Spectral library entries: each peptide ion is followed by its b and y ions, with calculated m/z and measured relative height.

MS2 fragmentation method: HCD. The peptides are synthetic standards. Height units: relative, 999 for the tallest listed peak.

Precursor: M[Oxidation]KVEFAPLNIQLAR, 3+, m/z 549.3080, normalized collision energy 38
175.119 270 y1
246.156 130 y2
276.138 100 b2
326.162 10 b5²⁺
359.240 240 y3
361.681 40 b6²⁺
375.206 90 b3
410.207 30 b7²⁺
462.785 70 y8²⁺
487.299 629 y4
504.249 100 b4
600.383 420 y5
636.359 10 y11²⁺
651.317 140 b5
714.426 999 y6
722.354 589 b6
827.510 270 y7
924.562 260 y8
932.491 40 b8
1046.534 30 b9

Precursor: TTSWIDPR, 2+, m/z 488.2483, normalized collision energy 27
203.103 160 b2
272.172 999 y2
290.135 20 b3
343.685 10 y5²⁺
387.199 50 y3
476.214 10 b4
500.283 100 y4
686.362 100 y5
704.325 10 b6
773.394 330 y6
874.442 10 y7

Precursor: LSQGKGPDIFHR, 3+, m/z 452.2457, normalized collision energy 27
175.119 70 y1
201.123 110 b2
230.127 20 y3²⁺
286.669 20 y4²⁺
312.178 60 y2
392.203 10 b8²⁺
392.709 10 y6²⁺
421.219 60 y7²⁺
459.246 140 y3
485.267 70 y8²⁺
513.778 270 y9²⁺
572.330 90 y4
577.807 200 y10²⁺
621.323 999 y11²⁺
687.357 20 y5
783.400 30 b8
784.410 80 y6
841.432 200 y7
969.526 10 y8
1026.548 30 y9

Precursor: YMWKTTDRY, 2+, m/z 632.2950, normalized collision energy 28
182.081 10 y1
295.111 230 b2
338.182 160 y2
392.203 80 y6²⁺
453.209 30 y3
481.190 90 b3
485.243 629 y7²⁺
541.758 80 b8²⁺
550.763 549 y8²⁺
554.257 180 y4
609.285 40 b4
655.305 999 y5
710.333 40 b5
783.400 659 y6
926.408 30 b7
969.479 689 y7
1100.519 50 y8

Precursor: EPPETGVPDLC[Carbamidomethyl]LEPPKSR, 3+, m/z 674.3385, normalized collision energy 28
175.119 20 y1
227.103 240 b2
262.151 20 y2
292.679 110 y5²⁺
487.299 40 y4
493.758 20 y8²⁺
550.300 90 y9²⁺
584.352 509 y5
607.814 20 y10²⁺
656.340 999 y11²⁺
705.874 70 y12²⁺
710.336 40 b7
713.394 110 y6
734.385 310 y13²⁺
784.909 230 y14²⁺
826.478 90 y7
849.430 60 y15²⁺
880.432 40 b16²⁺
897.956 370 y16²⁺
922.415 10 b9
986.509 80 y8
1035.499 10 b10
1099.593 40 y9
1214.620 10 y10
1311.673 190 y11

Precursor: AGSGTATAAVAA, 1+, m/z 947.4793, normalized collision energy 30
374.167 294 b5
445.204 333 b6
546.252 411 b7
617.289 881 b8
688.326 999 b9
787.394 490 b10

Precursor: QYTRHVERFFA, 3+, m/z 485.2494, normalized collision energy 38
237.123 180 y2
292.129 20 b2
384.192 70 y3
453.235 220 y7²⁺
531.286 170 y8²⁺
540.293 270 y4
549.278 50 b4
581.809 599 y9²⁺
663.341 410 y10²⁺
669.336 999 y5
768.404 589 y6
905.463 220 y7
914.448 40 b7

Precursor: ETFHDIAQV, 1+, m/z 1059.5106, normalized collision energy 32
246.145 20 y2
515.225 170 b4
630.252 999 b5
682.352 130 y6
743.336 470 b6
814.373 320 b7
942.432 130 b8